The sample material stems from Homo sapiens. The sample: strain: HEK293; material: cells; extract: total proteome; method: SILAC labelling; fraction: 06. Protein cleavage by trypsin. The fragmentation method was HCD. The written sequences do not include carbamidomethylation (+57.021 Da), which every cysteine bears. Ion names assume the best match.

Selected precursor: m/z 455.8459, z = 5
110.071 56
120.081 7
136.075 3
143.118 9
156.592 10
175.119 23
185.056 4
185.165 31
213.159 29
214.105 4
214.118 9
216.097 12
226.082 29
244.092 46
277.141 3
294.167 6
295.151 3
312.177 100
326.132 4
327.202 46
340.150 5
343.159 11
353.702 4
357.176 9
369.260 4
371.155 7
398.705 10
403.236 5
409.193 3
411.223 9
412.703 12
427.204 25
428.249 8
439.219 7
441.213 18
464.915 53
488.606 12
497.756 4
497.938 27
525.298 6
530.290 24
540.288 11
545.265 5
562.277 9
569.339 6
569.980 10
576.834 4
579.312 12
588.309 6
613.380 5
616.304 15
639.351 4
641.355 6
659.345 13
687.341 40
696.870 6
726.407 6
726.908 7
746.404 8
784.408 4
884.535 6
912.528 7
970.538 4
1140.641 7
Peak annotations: y1 +R (175.119) | y2 +H (312.177) | y2^2+ (156.592) | y3 +D (427.204) | y3^2+ (214.105) | y4 +L (540.288) | y6 +PF (784.408) | y9^2+ +LRV (576.834) | y10^2+ +E (641.355) | y12^2+ +GL (726.407) | b5 (545.265) | b6 +A (616.304) | b7 +A (687.341) | b8^2+ +H (412.703) | b9^2+ +G (441.213) | b10^2+ +L (497.756) | b11^2+ +E (562.277) | b13^2+ +LR (696.870) | b13^3+ (464.915) | b14^2+ +V (746.404) | b14^3+ (497.938) | b15^3+ +P (530.290) | b16^3+ +F (579.312) | y2-H2O (294.167) | y2-NH3 (295.151) | y3-H2O (409.193) | a6 (588.309) | a7 (659.345) | LRV internal (369.260) | H immonium (110.071) | F immonium (120.081) | y12^2+ M+1 (726.908)
Leading candidate: ADRTTAAHGLELRVPFLDHR, secure
Elemental formula: C99H159N33O29; Precursor error: -2.2 ppm; Share of listed intensity explained: 59%; Protein: Asparagine synthetase [glutamine-hydrolyzing] (ASNS, P08243); Residues: 405-424; Observed mass: 2274.193 Da; Residues whose order the peaks leave open: A1-T5, L12-R13